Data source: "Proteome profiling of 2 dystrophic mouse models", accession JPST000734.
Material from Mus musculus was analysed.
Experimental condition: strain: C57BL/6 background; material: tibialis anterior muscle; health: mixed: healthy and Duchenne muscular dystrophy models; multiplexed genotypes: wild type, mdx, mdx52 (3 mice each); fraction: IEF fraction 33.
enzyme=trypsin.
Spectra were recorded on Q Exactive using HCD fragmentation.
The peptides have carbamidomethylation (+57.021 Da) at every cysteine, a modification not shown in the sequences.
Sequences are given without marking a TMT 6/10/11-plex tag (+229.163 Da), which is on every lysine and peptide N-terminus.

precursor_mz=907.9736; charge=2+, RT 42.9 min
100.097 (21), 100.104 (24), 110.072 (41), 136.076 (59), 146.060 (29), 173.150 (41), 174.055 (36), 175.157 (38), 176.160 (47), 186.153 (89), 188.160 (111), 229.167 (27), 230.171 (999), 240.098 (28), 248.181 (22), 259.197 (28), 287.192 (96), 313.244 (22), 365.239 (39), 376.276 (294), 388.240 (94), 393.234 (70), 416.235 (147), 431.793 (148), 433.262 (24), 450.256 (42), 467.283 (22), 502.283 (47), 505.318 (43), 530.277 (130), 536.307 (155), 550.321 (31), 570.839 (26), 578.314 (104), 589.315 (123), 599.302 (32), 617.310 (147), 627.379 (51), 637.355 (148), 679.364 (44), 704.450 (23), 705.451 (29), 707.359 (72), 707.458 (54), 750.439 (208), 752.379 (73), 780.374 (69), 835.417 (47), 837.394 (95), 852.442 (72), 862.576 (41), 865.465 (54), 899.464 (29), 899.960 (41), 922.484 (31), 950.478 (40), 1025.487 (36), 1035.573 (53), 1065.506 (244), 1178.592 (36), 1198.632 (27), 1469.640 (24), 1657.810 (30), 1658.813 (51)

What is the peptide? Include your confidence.
#1 GENSYGLDITCK - near certain

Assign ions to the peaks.
- 376.28: y1
- 536.31: y2
- 637.36: y3
- 750.44: y4
- 865.47: y5
- 1035.57: y7
- 1198.63: y8
- 287.19: b1
- 416.24: b2
- 530.28: b3
- 617.31: b4
- 780.37: b5
- 837.39: b6
- 950.48: b7
- 1065.51: b8
- 1178.59: b9
- 599.30: b4-H2O
- 259.20: a1
- 388.24: a2
- 502.28: a3
- 589.32: a4
- 752.38: a5
- 922.48: a7
- 899.46: precursor-NH3++
- 136.08: Imm-Y
- 230.17: cleaved tag
- 899.96: precursor-NH3++ isotope